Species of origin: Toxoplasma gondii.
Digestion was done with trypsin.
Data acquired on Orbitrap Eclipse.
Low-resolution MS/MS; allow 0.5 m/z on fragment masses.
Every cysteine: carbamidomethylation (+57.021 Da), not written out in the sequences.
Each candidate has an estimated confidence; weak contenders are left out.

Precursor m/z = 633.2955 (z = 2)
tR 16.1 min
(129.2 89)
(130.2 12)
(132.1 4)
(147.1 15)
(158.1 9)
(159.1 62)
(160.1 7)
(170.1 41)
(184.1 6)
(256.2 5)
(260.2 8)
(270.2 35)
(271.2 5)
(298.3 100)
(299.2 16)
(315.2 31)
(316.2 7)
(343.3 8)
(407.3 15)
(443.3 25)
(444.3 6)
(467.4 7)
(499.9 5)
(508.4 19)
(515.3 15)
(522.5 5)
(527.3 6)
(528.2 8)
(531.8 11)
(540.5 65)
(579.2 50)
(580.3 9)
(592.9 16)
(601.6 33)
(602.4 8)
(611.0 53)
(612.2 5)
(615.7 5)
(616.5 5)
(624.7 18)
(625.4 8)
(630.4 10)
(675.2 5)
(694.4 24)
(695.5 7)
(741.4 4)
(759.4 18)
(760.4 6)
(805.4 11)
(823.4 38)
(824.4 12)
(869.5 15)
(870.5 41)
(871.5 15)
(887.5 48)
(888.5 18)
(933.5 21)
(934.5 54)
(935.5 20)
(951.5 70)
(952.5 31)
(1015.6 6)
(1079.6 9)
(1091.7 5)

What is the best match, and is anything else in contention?
1. WKQEDGDM[+15.9949]LK | 0.99

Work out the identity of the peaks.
[(147.1, "y(1) +K"), (260.2, "y(2) +L"), (407.3, "y(3) +M[+15.9949]"), (522.5, "y(4) +D"), (579.2, "y(5) +G"), (694.4, "y(6) +D"), (823.4, "y(7) +E"), (951.5, "y(8) +Q"), (1079.6, "y(9) +K"), (540.5, "y(9)(2+)"), (315.2, "b(2) +WK"), (443.3, "b(3) +Q"), (129.2, "y(1)-H2O"), (805.4, "y(7)-H2O"), (933.5, "y(8)-H2O"), (934.5, "y(8)-NH3"), (467.4, "y(8)-H2O(2+)"), (298.3, "b(2)-NH3"), (624.7, "precursor-H2O(2+)"), (444.3, "b(3) iso1"), (580.3, "y(5) iso1"), (695.5, "y(6) iso1"), (824.4, "y(7) iso1"), (935.5, "y(8)-NH3 iso1"), (952.5, "y(8) iso1")]

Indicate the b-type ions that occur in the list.
b2 and b3.